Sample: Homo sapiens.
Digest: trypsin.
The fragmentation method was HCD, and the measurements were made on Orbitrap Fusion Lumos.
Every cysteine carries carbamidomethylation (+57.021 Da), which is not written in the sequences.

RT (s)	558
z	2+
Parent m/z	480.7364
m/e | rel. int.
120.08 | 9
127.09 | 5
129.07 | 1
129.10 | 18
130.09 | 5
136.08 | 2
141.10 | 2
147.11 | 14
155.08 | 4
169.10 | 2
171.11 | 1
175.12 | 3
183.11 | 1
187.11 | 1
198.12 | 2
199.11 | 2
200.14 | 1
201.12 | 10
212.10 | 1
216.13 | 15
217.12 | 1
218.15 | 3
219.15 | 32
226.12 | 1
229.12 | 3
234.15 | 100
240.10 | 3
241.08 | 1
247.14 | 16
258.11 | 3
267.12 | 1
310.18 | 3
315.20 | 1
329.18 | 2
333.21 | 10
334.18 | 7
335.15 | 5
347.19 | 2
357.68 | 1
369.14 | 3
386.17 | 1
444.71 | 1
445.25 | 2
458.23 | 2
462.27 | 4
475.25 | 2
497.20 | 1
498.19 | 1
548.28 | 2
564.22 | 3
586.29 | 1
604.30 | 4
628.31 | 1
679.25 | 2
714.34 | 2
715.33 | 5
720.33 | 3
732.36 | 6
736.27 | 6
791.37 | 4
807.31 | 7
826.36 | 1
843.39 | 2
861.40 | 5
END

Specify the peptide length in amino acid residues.
8 residues long.

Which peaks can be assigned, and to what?
y1 +K 147.11, y2 +A 218.15, y3 +E 347.19, y4 +Q 475.25, y5 +E 604.30, y6 +Q 732.36, y7 +E 861.40, b2 +VE 229.12, y1-H2O 129.10, y1-NH3 130.09, y2-H2O 200.14, y4-NH3 458.23, y6-H2O 714.34, y6-NH3 715.33, y6-H2O(2+) 357.68, y7-H2O 843.39, a2 201.12, a3 329.18

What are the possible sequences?
VEQEQEAK (confidence 99%)